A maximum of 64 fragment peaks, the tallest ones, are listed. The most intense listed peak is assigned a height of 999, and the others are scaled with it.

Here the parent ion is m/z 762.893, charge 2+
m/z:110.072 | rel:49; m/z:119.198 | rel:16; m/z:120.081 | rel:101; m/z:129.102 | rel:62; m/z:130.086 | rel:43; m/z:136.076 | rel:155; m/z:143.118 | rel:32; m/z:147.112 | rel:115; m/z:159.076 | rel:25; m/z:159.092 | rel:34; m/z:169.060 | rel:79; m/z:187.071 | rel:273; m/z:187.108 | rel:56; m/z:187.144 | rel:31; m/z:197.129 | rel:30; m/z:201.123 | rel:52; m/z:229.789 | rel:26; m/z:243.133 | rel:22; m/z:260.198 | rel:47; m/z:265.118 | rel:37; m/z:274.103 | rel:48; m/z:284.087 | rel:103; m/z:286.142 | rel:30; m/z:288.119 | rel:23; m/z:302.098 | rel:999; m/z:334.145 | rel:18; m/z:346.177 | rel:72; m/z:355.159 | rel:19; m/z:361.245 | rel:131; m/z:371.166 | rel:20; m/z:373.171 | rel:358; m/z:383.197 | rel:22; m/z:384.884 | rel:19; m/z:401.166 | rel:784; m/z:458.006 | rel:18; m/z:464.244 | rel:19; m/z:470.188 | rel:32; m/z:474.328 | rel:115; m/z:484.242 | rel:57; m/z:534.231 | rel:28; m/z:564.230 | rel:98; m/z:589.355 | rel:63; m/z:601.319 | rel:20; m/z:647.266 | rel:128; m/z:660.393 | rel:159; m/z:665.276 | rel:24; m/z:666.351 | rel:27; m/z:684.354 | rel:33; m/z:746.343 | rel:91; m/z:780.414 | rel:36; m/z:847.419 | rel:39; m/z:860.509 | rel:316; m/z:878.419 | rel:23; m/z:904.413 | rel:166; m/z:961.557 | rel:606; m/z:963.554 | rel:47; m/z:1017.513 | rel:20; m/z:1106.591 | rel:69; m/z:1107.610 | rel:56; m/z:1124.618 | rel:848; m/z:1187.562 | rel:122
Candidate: [Formyl]-SADVYTVTADLTIK
Conf.: likely, 80%
Alternatives: S[Formyl]ADVYTVTADLTIK (unlikely, 10%)
Observed mass: 1523.771 Da
Peaks accounted for, taking the likeliest candidate:
b3	302.098
y10	1124.618
b4	401.166
y9	961.557
a4	373.171
y8	860.509
b2	187.071
y6	660.393
imm Y	136.076
y3	361.245
b6-H2O	647.266
y1	147.112
y4	474.328
b3-H2O	284.087
b5	564.230
b2-H2O	169.060
y5	589.355
y1-H2O	129.102
int. TV	201.123
a3	274.103
y2	260.198
y1-NH3	130.086
int. YT	265.118
int. ADV	286.142
a2	159.076
b6	665.276
int. TAD	288.119

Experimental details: Sample origin: Flavobacterium johnsoniae. The sample: strain: CJ1827 (streptomycin-resistant derivative of ATCC 17061); material: cell lysate; medium: Casitone Yeast Extract (CYE); extract: anti-GFP co-immunoprecipitation after DSSO cross-linking. The sample was digested using trypsin. What were the spectra measured on? Q Exactive Plus. Charge deconvolution was applied to those fragments whose charge was readable.